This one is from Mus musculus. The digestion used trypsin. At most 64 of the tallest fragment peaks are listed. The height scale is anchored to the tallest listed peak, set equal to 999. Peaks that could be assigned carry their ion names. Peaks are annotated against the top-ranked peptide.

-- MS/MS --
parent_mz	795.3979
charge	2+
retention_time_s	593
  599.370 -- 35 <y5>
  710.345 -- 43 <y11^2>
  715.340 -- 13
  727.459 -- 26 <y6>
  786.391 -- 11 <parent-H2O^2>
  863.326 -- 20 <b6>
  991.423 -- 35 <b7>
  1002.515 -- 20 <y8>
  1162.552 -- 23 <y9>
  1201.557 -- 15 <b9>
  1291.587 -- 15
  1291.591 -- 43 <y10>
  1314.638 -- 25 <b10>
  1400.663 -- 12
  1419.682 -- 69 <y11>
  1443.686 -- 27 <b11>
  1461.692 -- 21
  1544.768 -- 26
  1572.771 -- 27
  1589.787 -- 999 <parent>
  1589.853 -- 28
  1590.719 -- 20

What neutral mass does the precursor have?
With 1.00728 as the proton mass, (m/z − 1.00728) × 2 = 1588.781 Da.

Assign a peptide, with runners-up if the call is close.
[Carbamidomethyl]-LKEC[Carbamidomethyl]C[Carbamidomethyl]DKPLLEK
Est. probability: 0.85
Other contenders: none of these (0.15)

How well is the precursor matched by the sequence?
Error -8.8 ppm vs. calculated m/z 795.4049.